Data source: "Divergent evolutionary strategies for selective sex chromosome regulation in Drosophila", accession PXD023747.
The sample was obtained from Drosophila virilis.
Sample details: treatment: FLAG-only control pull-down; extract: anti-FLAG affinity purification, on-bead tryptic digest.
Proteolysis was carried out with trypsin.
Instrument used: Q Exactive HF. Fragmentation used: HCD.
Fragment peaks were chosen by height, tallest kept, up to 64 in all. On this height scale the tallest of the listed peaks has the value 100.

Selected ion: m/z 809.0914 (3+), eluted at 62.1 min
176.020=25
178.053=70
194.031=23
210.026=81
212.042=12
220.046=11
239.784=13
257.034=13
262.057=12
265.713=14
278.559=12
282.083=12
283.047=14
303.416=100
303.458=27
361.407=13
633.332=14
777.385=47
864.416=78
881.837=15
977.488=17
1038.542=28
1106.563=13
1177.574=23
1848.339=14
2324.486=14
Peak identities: y6+ (633.332), y8+ +GS (777.385), y9+ +S (864.416), y10+ +L (977.488), y12+ +AE (1177.574), b9+ (1038.542)
Possible peptides:
#1 (pyro)-QKLKAEDLEPIAELSGSSNLGSR (0.90)
PTMs: cyclisation to pyroglutamate on the N-terminus; Formula: C103H173N29O38; Theoretical neutral mass: 2424.2496 Da; Mass error: +1.1 ppm; Explained intensity: 29%; Bonds covered: 6 of 22; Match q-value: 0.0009; Protein: U4/U6.U5 tri-snRNP-associated protein 1 (Dvir\GJ17470, B4LQI3); Protein positions: 590-612; Neutral mass: 2424.252 Da